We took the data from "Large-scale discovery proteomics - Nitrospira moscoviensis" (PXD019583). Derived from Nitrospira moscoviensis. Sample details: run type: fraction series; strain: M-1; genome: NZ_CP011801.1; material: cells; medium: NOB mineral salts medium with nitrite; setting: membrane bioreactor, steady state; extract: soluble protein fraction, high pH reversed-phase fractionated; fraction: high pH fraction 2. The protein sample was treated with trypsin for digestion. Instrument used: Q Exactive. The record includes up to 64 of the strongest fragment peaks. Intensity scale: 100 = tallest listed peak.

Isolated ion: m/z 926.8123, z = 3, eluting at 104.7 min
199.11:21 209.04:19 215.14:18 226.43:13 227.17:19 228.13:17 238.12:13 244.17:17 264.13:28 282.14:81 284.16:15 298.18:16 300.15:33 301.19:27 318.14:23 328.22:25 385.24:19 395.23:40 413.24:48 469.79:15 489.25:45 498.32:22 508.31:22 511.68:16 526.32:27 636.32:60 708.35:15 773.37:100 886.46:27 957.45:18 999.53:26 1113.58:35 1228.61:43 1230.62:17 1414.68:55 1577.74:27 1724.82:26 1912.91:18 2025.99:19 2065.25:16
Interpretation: AGVPTTLLLTSFYWDNLIHFGMGPK
Assignment confidence: 0.99
Could also be: -
Calculated mass: 2777.4251 Da; Bond coverage: 15 of 24; Protein: NmrA-like family domain-containing protein 1 (NMRAL, A0A0K2GHQ7); Location: 155-179; Order taken from the database: A1-V3, P4-L8, T10-S11, G21-M22, P24-K25
Fragment ions: y2 +PK (244.17); y3 +G (301.19); y5 +GM (489.25); y6 +F (636.32); y7 +H (773.37); y8 +I (886.46); y9 +L (999.53); y10 +N (1113.58); y11 +D (1228.61); y12 +W (1414.68); y13 +Y (1577.74); y14 +F (1724.82); y16 +TS (1912.91); y17 +L (2025.99); b3 +AGV (228.13); y3-17 (284.16); b22-18^2+ (1230.62); PT internal (199.11); TL internal (215.14); LL internal (227.17); PTT-18 internal (282.14); VPT internal (298.18); PTT internal (300.15); TLL internal (328.22); PTTL internal (413.24); PTTLL internal (526.32)